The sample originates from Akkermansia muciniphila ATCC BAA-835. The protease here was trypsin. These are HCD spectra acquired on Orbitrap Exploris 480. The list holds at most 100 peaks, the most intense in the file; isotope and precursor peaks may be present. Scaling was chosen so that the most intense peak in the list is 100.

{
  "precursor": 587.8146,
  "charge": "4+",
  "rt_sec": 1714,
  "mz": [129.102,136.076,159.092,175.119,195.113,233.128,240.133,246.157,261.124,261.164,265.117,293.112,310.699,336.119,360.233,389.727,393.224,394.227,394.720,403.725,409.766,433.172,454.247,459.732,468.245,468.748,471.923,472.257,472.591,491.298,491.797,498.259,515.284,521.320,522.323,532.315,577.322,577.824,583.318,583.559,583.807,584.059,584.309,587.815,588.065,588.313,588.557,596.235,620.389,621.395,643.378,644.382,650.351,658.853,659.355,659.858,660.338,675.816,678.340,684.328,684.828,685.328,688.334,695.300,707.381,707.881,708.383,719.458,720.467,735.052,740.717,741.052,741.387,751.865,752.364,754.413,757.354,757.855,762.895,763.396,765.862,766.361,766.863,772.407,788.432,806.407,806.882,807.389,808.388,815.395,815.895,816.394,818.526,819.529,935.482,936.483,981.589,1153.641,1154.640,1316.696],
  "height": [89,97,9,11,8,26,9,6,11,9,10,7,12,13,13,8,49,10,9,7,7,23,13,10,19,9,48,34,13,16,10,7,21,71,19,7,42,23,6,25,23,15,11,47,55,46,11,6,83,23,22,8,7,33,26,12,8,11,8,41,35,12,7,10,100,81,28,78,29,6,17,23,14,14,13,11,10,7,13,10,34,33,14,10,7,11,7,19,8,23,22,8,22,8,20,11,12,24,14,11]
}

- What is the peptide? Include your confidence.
  KGSLEKYEPYGDYVVVKFAR
Posterior probability: 99%

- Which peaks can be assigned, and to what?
  175.119 is y1, 246.157 is y2, 393.224 is y3, 521.320 is y4, 261.164 is y4(2+), 620.389 is y5, 310.699 is y5(2+), 719.458 is y6, 360.233 is y6(2+), 818.526 is y7, 409.766 is y7(2+), 981.589 is y8, 491.298 is y8(2+), 1153.641 is y10, 577.322 is y10(2+), 1316.696 is y11, 658.853 is y11(2+), 707.381 is y12(2+), 471.923 is y12(3+), 740.717 is y19(3+), 515.284 is b5, 643.378 is b6, 403.725 is b7(2+), 935.482 is b8, 468.245 is b8(2+), 684.328 is b12(2+), 765.862 is b13(2+), 815.395 is b14(2+), 762.895 is y13-18(2+), 498.259 is b5-17, 788.432 is b7-18, 394.720 is b7-18(2+), 459.732 is b8-17(2+), 675.816 is b12-17(2+), 757.354 is b13-17(2+), 806.882 is b14-17(2+), 583.559 is precursor-17(4+), 587.815 is precursor(4+), 233.128 is internal PY-28, 261.124 is internal PY, 265.117 is internal YE-28, 293.112 is internal YE, 336.119 is internal YGD, 433.172 is internal PYGD, 596.235 is internal PYGDY, 695.300 is internal PYGDYV, 136.076 is immonium Y, 394.227 is y3+i, 468.748 is b8(2+)+i, 472.257 is y12(3+)+i, 472.591 is y12(3+)+2i, 491.797 is y8(2+)+i, 522.323 is y4+i, 577.824 is y10(2+)+i, 583.807 is precursor-17(4+)+i, 584.059 is precursor-17(4+)+2i, 584.309 is precursor-17(4+)+3i, 588.065 is precursor(4+)+i, 588.313 is precursor(4+)+2i, 621.395 is y5+i, 644.382 is b6+i, 659.355 is y11(2+)+i, 659.858 is y11(2+)+2i, 684.828 is b12(2+)+i, 685.328 is b12(2+)+2i, 707.881 is y12(2+)+i, 708.383 is y12(2+)+2i, 720.467 is y6+i, 741.052 is y19(3+)+i, 741.387 is y19(3+)+2i, 757.855 is b13-17(2+)+i, 763.396 is y13-18(2+)+i, 766.361 is b13(2+)+i, 766.863 is b13(2+)+2i, 815.895 is b14(2+)+i, 816.394 is b14(2+)+2i, 819.529 is y7+i, 936.483 is b8+i, 1154.640 is y10+i

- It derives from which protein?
  Carbamoyl phosphate synthase large chain (carB_2, A0A6N2T1A2), residues 339 to 358; it is shared, with other genes numbering 1.

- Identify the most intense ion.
  It is y12(2+) at m/z 707.381: the last 12 residues (PYGDYVVVKFAR), charge 2+.